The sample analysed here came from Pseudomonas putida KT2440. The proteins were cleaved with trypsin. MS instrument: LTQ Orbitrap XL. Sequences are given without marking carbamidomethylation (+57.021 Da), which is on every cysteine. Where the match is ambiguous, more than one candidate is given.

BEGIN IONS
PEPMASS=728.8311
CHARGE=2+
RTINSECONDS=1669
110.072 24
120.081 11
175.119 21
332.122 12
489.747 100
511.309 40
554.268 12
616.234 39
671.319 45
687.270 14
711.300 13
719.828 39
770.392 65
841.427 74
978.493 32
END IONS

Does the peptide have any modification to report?
No, none.

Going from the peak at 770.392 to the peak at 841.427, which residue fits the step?
The two peaks differ by 71.035; this matches alanine (A), residue mass 71.037.

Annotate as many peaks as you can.
y1 175.12, y4 511.31, y7 770.39, y8 841.43, y9 978.49, y9++ 489.75, y10++ 554.27, y12++ 671.32, b5 616.23, b6 687.27, b3-H2O 332.12, prec-H2O++ 719.83, Imm-H 110.07, Imm-F 120.08

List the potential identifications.
DSFEHAGSDKHAR, 99%

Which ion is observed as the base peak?
It is y9++ at m/z 489.747: the last 9 residues (HAGSDKHAR), charge 2+.

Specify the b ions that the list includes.
b5 and b6.